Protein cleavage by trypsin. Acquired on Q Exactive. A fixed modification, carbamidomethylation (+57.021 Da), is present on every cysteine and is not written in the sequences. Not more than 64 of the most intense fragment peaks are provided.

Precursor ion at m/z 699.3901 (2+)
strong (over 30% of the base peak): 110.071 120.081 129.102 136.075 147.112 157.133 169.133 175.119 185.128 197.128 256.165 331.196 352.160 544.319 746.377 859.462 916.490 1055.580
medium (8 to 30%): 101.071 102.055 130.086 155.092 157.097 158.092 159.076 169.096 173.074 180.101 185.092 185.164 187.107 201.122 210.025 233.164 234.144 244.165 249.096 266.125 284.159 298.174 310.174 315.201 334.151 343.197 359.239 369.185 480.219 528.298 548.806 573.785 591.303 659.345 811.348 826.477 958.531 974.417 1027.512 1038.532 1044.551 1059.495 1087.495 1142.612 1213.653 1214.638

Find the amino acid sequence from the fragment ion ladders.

At charge 2+, a precursor m/z of 699.3901 gives a neutral mass of 1396.766 Da.

y ladder from the C-terminus, baseline water + proton = 19.018:
y1 175.119: +156.101 = R
y ion 544.319: +369.200 = unidentified residues
y ion 659.345: +115.026 = D
y ion 746.377: +87.032 = S
y ion 859.462: +113.085 = L/I
y ion 958.531: +99.069 = V
y ion 1055.580: +97.049 = P
y ion 1142.612: +87.032 = S
y ion 1213.653: +71.041 = A
Last y ion to MH+: 184.12 = a mass that would fit A + L/I

Stepping through the b ions from the N-terminus, beginning from a proton (1.007):
b2 185.128: +184.121 = a mass that would fit A + L/I
b3 256.165: +71.037 = A
b4 343.197: +87.032 = S

That gives [184.121 Da]ASPVLSD[369.200 Da]R; these steps do not settle the rest. I and L are not distinguished.

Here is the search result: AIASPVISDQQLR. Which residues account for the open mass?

184.121 Da is AI, whose residues add up to 184.121.
369.200 Da is QQL, whose residues add up to 369.201.
Calculated mass 1396.767 Da; observed 1396.766 Da.

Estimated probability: 99%
Assigned peaks:
  1055.580 y9
  157.133 a2
  185.128 b2
  746.377 y6
  859.462 y7
  175.119 y1
  256.165 b3
  544.319 y4
  1213.653 y11
  528.298 y9++
  958.531 y8
  101.071 imm. Q
  1142.612 y10
  659.345 y5
  315.201 a4
  284.159 internal SPV
  343.197 b4
  158.092 y1-NH3